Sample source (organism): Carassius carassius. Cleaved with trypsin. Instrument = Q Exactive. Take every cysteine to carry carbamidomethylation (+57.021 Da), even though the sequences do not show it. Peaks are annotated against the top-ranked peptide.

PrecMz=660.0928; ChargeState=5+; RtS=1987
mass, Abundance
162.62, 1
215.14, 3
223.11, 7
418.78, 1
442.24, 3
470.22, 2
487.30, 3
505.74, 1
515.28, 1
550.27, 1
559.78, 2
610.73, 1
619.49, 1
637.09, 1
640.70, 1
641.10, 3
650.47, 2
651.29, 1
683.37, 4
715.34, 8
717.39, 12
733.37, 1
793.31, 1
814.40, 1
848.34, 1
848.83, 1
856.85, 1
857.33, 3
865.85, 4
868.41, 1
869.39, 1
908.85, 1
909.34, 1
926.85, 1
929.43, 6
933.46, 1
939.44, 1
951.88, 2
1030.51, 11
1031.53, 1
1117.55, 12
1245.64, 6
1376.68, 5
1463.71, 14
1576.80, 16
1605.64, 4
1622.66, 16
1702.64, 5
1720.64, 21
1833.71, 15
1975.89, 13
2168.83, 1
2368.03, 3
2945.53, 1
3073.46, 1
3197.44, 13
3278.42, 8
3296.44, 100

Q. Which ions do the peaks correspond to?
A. y4 at 487.30, y6 +TE at 717.39, y8 +SE at 933.46, y9 +P at 1030.51, y10 +S at 1117.55, y11 +K at 1245.64, y12 +M at 1376.68, y13 +S at 1463.71, y14 +I at 1576.80, y20 at 2368.03, b4 at 442.24, b7 +SAD at 715.34, b8 +V at 814.40, b9 +D at 929.43, b14 at 1605.64, b15 +D at 1720.64, b16 +I at 1833.71, y10-H2O++ at 550.27, b15-H3PO4 at 1622.66, b15-H2O at 1702.64, b16-NH3++ at 908.85, b17-H2O++ at 951.88, p at 3296.44

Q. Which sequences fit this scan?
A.
1. GRLDSADVDHS(+79.97)ENEDISMKSPSETEKPSR (confidence 0.95)